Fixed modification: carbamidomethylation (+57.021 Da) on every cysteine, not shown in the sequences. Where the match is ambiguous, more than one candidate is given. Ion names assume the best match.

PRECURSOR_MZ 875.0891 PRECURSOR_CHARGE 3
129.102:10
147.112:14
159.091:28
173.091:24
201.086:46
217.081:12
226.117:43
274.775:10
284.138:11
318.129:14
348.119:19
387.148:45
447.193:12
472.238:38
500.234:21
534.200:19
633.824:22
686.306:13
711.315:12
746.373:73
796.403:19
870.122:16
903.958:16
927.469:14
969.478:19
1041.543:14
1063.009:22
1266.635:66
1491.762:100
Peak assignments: 129.102 [y1-H2O] | 147.112 [y1] | 159.091 [imm(W)] | 173.091 [a2] | 201.086 [b2] | 217.081 [int(TD)] | 226.117 [int(PQ)] | 348.119 [int(MTD)] | 387.148 [b4] | 472.238 [a5] | 500.234 [b5] | 534.200 [int(WMTD)] | 633.824 [y11(2+)] | 686.306 [b6] | 746.373 [y13(2+)] | 903.958 [y16(2+)] | 927.469 [y8] | 969.478 [y17(2+)] | 1266.635 [y11] | 1491.762 [y13]
Putative peptide: AEEGIWMTDVPQPELGHNDIMIK - high, 90%
Modified residues: none
Calculated monoisotopic mass: 2622.2458 Da
Mass error: -0.1 ppm
Share of listed intensity explained: 83%
Backbone bonds with an ion: 9 of 22
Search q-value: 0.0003
Precursor neutral mass: 2622.245 Da
Stretches of unproven order: A1-E2, E3-G4, T8-V10, P11-Q12, P13-L15, G16-I22

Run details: Proteins were subjected to digestion with trypsin. The instrument was Orbitrap Exploris 480, and the fragmentation method was HCD.